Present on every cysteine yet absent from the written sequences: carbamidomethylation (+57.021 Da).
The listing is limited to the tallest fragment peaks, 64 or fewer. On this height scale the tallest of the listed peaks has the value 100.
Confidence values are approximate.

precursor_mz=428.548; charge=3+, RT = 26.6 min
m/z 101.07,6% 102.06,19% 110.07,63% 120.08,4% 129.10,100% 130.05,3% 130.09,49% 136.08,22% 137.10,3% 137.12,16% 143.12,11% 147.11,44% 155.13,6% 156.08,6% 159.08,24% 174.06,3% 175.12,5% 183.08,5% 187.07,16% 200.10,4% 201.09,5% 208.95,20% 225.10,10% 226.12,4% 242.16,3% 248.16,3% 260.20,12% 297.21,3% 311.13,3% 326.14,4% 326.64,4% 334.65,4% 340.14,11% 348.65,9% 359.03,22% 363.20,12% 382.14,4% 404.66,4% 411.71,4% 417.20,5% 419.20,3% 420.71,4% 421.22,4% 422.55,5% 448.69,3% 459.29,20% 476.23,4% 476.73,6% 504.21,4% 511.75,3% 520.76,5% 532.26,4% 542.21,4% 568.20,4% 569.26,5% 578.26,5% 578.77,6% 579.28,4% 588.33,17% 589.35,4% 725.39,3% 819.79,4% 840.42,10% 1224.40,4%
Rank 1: KDAEN[Deamidated]HEAQLK
Certainty: 99%
PTMs: deamidation on N5
Molecular formula: C53H86N16O21
Bonds covered: 9 of 10
Source protein: Nuclear migration protein nudC (NUDC, Q9Y266)
Residues: 123-133
Precursor neutral mass: 1282.622 Da
Assigned peaks: 147.11 is y1 +K, 260.20 is y2 +L, 459.29 is y4 +AQ, 588.33 is y5 +E, 725.39 is y6 +H, 363.20 is y6^2, 840.42 is y7 +N[Deamidated], 420.71 is y7^2, 520.76 is y9^2 +AE, 578.26 is y10^2 +D, 348.65 is b6^2, 448.69 is b8^2 +EA, 569.26 is b10^2 +QL, 129.10 is y1-18, 130.09 is y1-17, 411.71 is y7-18^2, 476.23 is y8-18^2, 511.75 is y9-18^2, 226.12 is b2-18, 542.21 is b5-17, 340.14 is b6-17^2, 404.66 is b7-17^2, 504.21 is b9-17^2, 422.55 is p-18^3, 159.08 is int DA-28, 183.08 is int AE-18, 187.07 is int DA, 200.10 is int AQ, 201.09 is int AE, 382.14 is int EN[Deamidated]H, 101.07 is Q immonium, 102.06 is E immonium, 110.07 is H immonium, 578.77 is y10^2 M+1

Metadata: Source species: Homo sapiens. Sample conditions: material: formalin-fixed paraffin-embedded tumor tissue; clinical group: diffuse large B-cell lymphoma; mixed: patient tumor and super-SILAC cell line standard; extract: tryptic peptides, strong anion exchange fractionation. Protease used: trypsin. Fragment ions were generated by HCD.